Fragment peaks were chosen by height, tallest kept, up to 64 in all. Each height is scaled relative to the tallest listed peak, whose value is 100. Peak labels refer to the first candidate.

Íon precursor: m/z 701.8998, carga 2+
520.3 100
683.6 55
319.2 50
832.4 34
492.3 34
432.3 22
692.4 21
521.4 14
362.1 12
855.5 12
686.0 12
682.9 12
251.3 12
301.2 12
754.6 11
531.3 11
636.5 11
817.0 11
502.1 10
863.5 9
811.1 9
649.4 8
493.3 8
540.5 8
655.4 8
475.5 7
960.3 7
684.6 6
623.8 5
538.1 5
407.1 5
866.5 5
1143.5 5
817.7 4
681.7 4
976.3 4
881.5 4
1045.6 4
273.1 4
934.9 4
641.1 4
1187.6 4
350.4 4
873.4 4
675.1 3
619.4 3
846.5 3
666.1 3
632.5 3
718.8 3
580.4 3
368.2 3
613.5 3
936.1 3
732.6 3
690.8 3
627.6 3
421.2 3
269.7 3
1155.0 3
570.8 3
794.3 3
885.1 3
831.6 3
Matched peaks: 649.4: y6; 863.5: y8 +TL; 540.5: b5; 754.6: b7 +TL; 855.5: b8 +T; 1143.5: b11 +SSN; 636.5: b12++ +Q; 531.3: y5-NH3; 846.5: y8-NH3; 613.5: a6
Best hit: KAQVITLTSSNQL (prob. 0.90)
Modifications: none; Elemental formula: C60H107N17O21; Calculated mass: 1401.7827 Da; Explained intensity: 13%; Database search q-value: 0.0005; Measured neutral mass: 1401.785 Da; Residues whose order the peaks leave open: K1-I5, T6-L7, S9-N11

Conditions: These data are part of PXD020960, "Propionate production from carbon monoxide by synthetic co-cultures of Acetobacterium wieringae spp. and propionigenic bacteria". The study's record names Acetobacterium wieringae and Anaerotignum neopropionicum DSM 3847. Experimental condition: strain: Acetobacterium wieringae strain JM + Anaerotignum neopropionicum DSM 3847; material: cell pellet; treatment: carbon monoxide with 20 mM acetate; medium: basal medium with 1 mM formate, 0.1 g/L yeast extract, 20 mM acetate, CO/N2/CO2 (50:30:20) headspace; time: day 15; extract: SDS lysate, in-gel trypsin digest; fraction: gel slice 3. Digestion protease: trypsin. These are CID spectra acquired on LTQ Orbitrap. Fragment tolerance: 0.5 m/z.